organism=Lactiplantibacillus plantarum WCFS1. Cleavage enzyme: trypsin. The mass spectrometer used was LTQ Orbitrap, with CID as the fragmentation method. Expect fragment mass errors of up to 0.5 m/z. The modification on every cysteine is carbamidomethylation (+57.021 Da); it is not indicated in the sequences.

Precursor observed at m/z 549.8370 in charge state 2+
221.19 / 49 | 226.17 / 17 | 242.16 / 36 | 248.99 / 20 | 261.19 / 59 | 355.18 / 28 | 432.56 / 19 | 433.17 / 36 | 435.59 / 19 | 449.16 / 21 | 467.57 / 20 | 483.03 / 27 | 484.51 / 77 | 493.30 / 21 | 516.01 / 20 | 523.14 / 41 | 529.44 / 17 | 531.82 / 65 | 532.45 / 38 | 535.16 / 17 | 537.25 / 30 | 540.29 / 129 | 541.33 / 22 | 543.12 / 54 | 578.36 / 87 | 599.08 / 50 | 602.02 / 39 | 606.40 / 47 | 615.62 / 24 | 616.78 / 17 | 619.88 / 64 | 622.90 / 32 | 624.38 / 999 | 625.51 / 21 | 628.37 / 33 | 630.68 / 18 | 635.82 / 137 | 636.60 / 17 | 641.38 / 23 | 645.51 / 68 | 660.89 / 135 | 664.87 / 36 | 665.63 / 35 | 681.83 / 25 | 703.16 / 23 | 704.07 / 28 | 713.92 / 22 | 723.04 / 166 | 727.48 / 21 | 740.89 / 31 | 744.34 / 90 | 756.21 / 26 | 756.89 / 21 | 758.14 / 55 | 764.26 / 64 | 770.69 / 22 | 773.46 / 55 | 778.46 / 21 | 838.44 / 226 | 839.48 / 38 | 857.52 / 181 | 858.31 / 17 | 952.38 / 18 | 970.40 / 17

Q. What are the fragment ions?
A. b7 at 838.44, y7 at 857.52, y6 at 744.34, y2 at 261.19, b2 at 242.16, y5-NH3 at 628.37, b3 at 355.18

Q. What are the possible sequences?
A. IQLVIRDNK
ID confidence: 99%

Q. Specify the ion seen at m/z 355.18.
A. Peak at m/z 355.18, assigned b3: the first 3 residues (IQL), charge 1+.

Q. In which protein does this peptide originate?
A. Branched-chain amino acid ABC transporter,substrate binding protein (livA, F9USB7), residues 86 to 94.